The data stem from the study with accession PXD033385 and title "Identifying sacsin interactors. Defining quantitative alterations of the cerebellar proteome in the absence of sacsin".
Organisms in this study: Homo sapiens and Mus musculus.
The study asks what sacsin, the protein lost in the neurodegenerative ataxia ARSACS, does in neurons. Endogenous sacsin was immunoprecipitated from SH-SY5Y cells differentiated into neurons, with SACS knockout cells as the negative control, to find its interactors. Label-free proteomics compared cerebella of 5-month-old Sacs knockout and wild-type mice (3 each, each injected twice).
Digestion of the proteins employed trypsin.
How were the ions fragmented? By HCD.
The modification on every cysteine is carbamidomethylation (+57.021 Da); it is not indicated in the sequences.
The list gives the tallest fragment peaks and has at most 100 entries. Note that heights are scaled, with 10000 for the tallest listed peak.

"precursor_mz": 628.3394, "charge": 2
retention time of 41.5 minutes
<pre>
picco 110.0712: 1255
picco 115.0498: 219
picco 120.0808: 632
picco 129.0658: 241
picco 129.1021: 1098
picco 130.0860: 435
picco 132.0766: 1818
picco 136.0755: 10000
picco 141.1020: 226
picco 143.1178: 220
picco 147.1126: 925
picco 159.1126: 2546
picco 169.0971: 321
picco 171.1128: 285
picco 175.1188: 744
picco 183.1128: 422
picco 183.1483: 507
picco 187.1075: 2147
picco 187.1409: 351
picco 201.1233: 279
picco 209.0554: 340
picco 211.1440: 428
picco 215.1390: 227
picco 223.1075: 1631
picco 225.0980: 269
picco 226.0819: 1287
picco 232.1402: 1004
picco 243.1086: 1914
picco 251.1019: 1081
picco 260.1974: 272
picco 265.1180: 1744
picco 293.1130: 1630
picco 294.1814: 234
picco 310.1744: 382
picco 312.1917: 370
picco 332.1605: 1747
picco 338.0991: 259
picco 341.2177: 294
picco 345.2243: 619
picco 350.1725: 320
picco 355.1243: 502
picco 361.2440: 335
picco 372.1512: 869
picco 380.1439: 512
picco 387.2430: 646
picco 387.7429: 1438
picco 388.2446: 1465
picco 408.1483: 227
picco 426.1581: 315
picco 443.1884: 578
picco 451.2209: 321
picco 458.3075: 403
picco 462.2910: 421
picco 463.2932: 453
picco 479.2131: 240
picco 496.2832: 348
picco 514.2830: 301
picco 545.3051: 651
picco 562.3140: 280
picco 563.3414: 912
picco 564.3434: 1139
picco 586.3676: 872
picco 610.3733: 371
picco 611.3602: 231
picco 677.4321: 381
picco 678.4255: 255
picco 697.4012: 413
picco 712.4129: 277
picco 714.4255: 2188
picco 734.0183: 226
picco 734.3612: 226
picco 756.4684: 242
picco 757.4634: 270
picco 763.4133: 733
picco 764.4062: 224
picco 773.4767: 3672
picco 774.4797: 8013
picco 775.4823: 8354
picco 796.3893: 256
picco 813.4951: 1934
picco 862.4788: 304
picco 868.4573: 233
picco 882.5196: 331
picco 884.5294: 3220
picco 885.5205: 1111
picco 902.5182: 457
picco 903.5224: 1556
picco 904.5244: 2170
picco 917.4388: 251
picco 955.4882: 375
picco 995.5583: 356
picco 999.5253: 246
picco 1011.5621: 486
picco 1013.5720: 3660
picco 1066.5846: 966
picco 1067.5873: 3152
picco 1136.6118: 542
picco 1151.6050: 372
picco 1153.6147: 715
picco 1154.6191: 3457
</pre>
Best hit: NQEAVQQLLGR, near certain
PTMs: none
Error: -3.0 ppm
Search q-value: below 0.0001
Source protein: Spectrin beta chain (Sptbn2, Q68FG2)
Protein positions: 1263-1273
Order taken from the database: N1-Q2
Fragment matches: y1+ 175.12, b2-H2O+ 225.10, b2-NH3+ 226.08, y2+ 232.14, b2+ 243.11, y3+ 345.22, b3-NH3+ 355.12, b3+ 372.15, b4-NH3+ 426.16, b4+ 443.19, y4+ 458.31, y10-H2O++ 562.31, y5+ 586.37, y6-NH3+ 697.40, y6+ 714.43, y7+ 813.50, y8+ 884.53, y9-H2O+ 995.56, y9+ 1013.57